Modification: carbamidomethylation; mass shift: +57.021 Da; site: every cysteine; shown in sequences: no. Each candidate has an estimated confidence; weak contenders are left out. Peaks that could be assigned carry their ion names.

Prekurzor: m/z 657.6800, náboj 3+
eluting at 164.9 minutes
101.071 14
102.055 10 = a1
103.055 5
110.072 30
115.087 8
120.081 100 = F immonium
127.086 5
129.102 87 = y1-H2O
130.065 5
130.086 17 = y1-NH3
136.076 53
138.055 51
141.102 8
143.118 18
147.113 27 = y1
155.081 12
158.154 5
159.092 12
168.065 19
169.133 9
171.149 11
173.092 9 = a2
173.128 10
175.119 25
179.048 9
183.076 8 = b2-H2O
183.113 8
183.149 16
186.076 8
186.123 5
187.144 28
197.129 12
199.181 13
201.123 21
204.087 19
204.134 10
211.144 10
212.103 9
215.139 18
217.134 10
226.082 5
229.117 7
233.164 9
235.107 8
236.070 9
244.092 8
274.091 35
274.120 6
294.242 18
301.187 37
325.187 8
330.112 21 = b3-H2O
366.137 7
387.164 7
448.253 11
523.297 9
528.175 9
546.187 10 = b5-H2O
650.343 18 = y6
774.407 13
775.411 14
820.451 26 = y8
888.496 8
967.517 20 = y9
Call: EAM(+15.99)TDIITLFGLSSNSKK (tentative, 60%)
Observed mass: 1970.018 Da

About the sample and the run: Biological source: Homo sapiens. Sample details: strain: HUVEC (primary human umbilical vein endothelial cells); material: endothelial cells; treatment: interleukin 1-beta; extract: cytoplasmic fraction; method: Q Exactive, data-dependent acquisition, label-free. Enzyme used for proteolysis: trypsin. Precursors were fragmented using HCD.